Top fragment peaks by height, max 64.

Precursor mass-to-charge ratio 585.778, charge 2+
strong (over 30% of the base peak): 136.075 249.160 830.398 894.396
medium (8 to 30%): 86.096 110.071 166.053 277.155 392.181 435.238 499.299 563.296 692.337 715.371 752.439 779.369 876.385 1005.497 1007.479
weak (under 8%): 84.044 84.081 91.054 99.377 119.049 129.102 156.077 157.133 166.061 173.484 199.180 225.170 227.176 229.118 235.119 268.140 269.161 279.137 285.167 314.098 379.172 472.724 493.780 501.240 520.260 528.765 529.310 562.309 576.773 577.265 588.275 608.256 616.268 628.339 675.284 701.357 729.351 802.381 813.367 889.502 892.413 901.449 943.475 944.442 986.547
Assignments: y7 (894.40), imm. Y (136.08), a2 (249.16), y7-CH4SO (830.40), y6 (779.37), imm. L/I (86.10), b2 (277.16), y6-CH4SO (715.37), y4 (563.30), y7-H2O (876.39), y5 (692.34), y8 (1007.48), b3 (392.18), y4-CH4SO (499.30), b8 (1005.50), y1 (166.05), y3 (435.24), parent-H2O²⁺ (576.77), parent-NH3²⁺ (577.27), b7 (892.41), b5 (608.26), y2 (279.14), y5-CH4SO (628.34), int SEQR (501.24), int QR (285.17), int LD (229.12), imm. E-H2O (84.04)
Proposed peptide: YLDSEQRLM(+15.99)
Estimated probability: 99%
Modified residues: oxidation on M9 | Molecular formula: C49H79N13O18S | Explained intensity: 78% | Cleavages seen: 8 of 8 | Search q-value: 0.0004 | Protein's organism: Homo sapiens | Observed mass: 1169.541 Da

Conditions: The sample material stems from Homo sapiens. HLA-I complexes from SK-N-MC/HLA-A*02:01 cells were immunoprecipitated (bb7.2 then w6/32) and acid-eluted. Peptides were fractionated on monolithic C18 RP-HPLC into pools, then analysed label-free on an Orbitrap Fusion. Experimental condition: run type: fraction series; strain: SK-N-MC expressing HLA-A*02:01; material: cells; health: Ewing sarcoma; treatment: interferon gamma; dose: 100 IU/mL; time: 24 h; extract: HLA class I peptides (bb7.2 immunoprecipitation); fraction: 7. The experiment did not involve protease digestion of the sample. Measured on Orbitrap Fusion (HCD).